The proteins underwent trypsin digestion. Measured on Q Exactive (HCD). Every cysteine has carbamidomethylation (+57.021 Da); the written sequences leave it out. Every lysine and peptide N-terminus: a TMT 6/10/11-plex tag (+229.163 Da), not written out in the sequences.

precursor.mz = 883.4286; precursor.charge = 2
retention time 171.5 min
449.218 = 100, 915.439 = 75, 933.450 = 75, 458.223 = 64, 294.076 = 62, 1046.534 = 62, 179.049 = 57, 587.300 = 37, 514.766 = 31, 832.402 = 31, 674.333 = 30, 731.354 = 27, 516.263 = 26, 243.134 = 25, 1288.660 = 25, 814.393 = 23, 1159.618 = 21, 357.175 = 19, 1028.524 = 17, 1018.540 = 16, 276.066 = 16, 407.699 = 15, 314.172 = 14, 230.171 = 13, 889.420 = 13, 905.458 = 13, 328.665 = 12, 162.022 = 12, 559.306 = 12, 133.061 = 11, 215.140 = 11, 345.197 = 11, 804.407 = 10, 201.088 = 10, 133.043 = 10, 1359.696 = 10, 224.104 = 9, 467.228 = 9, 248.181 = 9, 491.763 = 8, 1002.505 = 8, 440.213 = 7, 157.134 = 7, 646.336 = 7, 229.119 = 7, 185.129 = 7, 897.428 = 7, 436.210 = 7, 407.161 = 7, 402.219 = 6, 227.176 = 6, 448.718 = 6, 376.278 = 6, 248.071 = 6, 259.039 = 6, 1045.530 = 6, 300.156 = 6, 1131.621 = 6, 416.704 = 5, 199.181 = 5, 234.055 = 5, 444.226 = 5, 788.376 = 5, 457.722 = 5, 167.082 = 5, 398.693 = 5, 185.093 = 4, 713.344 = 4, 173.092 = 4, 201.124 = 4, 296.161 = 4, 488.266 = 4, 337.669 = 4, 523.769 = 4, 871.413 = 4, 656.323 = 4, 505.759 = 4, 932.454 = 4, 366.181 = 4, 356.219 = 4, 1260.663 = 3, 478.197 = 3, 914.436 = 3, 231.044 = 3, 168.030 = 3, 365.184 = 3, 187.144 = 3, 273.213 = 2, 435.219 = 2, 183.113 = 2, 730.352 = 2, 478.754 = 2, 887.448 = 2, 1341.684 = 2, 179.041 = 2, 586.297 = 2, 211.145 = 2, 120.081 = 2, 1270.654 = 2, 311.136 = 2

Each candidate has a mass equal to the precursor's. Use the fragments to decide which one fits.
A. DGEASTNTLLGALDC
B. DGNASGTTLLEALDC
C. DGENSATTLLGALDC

Option: B; peptide: DGNASGTTLLEALDC.

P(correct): 99%
Peaks accounted for: [(915.439, "b8-H2O"), (933.450, "b8"), (294.076, "y2"), (1046.534, "b9"), (179.049, "y1"), (587.300, "b4"), (832.402, "b7"), (674.333, "b5"), (731.354, "b6"), (516.263, "b3"), (243.134, "internal LE"), (1288.660, "b11"), (814.393, "b7-H2O"), (1159.618, "b10"), (1028.524, "b9-H2O"), (1018.540, "a9"), (276.066, "y2-H2O"), (314.172, "internal LEA"), (230.171, "intact tag"), (905.458, "a8"), (559.306, "a4"), (215.140, "internal TL"), (345.197, "b1"), (804.407, "a7"), (201.088, "internal EA"), (133.043, "Imm-C(cam)"), (1359.696, "b12"), (157.134, "internal AL-CO"), (646.336, "a5"), (229.119, "internal LD"), (185.129, "internal AL"), (407.161, "y3"), (402.219, "b2"), (227.176, "internal LL"), (300.156, "internal ALD"), (1131.621, "a10"), (199.181, "internal LL-CO"), (713.344, "b6-H2O"), (173.092, "internal EA-CO"), (201.124, "internal LD-CO"), (296.161, "internal LEA-H2O"), (488.266, "a3"), (656.323, "b5-H2O"), (356.219, "internal LLE"), (1260.663, "a11"), (478.197, "y4"), (187.144, "internal TL-CO"), (1341.684, "b12-H2O"), (1270.654, "b11-H2O")]